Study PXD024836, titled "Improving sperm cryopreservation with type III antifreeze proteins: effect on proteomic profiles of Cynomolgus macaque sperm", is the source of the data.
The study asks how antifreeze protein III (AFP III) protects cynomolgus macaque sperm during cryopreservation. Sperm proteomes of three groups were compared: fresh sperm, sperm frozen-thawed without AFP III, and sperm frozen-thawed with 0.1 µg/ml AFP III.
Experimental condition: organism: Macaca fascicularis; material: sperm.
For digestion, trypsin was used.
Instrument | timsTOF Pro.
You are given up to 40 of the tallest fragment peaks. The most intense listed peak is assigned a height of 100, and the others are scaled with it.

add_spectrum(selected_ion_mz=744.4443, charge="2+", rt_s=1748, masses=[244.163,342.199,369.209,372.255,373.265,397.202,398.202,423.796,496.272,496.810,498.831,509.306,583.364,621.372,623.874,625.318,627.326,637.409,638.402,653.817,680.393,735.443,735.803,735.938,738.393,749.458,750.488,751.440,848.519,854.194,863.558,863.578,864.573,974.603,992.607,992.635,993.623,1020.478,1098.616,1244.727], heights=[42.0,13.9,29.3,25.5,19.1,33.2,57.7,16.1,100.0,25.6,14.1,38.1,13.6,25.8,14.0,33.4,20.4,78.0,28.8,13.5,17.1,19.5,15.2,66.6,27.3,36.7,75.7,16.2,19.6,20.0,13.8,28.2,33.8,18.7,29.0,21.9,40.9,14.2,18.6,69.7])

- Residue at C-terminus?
  Lysine, K.

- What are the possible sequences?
  [Gln->pyro-Glu]-QTALVELLKHKPK
Confidence: 99%
Also possible: n/a

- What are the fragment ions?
  m/z 496.272: b5
m/z 637.409: y5
m/z 750.488: y6
m/z 1244.727: b11
m/z 735.938: precursor-17^2
m/z 244.163: y2
m/z 509.306: y4
m/z 625.318: b6
m/z 397.202: b4
m/z 369.209: a4
m/z 992.607: y8
m/z 638.402: y11^2
m/z 863.578: y7
m/z 738.393: b7
m/z 496.810: y8^2
m/z 372.255: y3
m/z 735.443: precursor-18^2
m/z 974.603: y8-18
m/z 1098.616: b10-18
m/z 342.199: int. LVE

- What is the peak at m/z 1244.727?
  m/z: 1244.727 | Ion: b11 | Description: the first 11 residues (QTALVELLKHK), charge 1+